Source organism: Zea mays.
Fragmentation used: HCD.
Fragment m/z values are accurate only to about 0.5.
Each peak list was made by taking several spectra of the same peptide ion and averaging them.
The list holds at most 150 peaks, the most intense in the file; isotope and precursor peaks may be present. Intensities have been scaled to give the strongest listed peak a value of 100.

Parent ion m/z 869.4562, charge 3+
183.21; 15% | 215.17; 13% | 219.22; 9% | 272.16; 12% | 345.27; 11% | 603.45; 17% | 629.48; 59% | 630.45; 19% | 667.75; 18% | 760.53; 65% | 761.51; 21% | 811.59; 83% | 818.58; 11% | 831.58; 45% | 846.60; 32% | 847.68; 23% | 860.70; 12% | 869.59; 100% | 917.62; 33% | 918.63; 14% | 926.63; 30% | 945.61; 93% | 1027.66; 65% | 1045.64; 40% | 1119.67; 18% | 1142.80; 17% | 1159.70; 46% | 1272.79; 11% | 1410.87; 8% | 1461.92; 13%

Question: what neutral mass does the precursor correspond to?
Computed: 2605.347 Da. Method: (m/z − 1.00728) × 3.

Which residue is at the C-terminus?
Arginine [R].

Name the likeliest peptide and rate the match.
1. VISHPQALAQC[Carbamidomethyl]ELTLNAMGLNVAR - 99%

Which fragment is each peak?
219.22 b4++
345.27 y3
603.45 b11++
629.48 y6
630.45 y6 M+1
667.75 b12++
760.53 y7
761.51 y7 M+1
818.58 a8
831.58 y8
846.60 b8
917.62 b9
918.63 b9 M+1
945.61 y9
1027.66 b10-H2O
1045.64 b10
1159.70 y11
1272.79 y12

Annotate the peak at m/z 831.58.
The annotation at m/z 831.58 is y8, which stands for the last 8 residues (AMGLNVAR), charge 1+.

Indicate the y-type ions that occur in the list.
y3, y6, y7, y8, y9, y11 and y12.

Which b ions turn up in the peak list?
b4, b8, b9, b10, b11 and b12.